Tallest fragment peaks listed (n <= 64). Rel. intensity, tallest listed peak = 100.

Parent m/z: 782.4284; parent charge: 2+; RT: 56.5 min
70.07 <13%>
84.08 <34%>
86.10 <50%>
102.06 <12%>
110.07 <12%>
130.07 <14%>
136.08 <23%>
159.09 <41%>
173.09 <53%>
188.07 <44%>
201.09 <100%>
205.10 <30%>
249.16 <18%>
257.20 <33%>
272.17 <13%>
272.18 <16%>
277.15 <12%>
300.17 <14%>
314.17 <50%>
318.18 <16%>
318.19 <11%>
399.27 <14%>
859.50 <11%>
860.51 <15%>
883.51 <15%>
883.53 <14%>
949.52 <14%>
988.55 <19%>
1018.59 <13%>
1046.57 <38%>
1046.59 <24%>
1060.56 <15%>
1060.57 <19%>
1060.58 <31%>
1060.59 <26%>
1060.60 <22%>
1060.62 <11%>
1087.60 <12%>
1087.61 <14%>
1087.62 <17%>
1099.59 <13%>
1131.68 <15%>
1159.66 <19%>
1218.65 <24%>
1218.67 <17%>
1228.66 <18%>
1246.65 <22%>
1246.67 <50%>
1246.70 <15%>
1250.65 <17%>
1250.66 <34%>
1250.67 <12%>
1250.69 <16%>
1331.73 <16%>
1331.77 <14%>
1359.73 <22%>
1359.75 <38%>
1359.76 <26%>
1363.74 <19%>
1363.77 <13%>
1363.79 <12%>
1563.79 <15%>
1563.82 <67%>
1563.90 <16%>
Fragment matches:
mz,ion
86.10,immonium L/I
102.06,immonium E
136.08,immonium Y
159.09,immonium W
173.09,a2
201.09,b2
205.10,y1
300.17,y2-H2O
314.17,b3
318.18,y2
859.50,y6
988.55,y7
1060.58,b9
1087.60,y8
1218.67,a10
1228.66,b10-H2O
1246.65,b10
1250.67,y9
1359.75,b11
1363.74,y10
Peptide: AELYVERAKWLW
ID confidence: 0.99
Modifications: none
Mass error: +11.3 ppm
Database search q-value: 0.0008
Source protein: Serine/threonine-protein kinase ATR (ATR, Q13535)
Position in protein: 1953-1964
Organism: Homo sapiens
Observed mass: 1562.842 Da
Residues whose order the peaks leave open: A1-E2, R7-K9

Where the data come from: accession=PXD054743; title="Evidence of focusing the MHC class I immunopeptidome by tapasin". Taxonomy: Homo sapiens. The sample: strain: LCL 721.220; material: B-lymphoblast cell line; genotype: HLA-B*44:02 with tapasin; extract: MHC class I immunoaffinity purified peptides, acid eluted; fraction: 7. Protease digestion: not performed. What were the spectra measured on? TripleTOF 5600.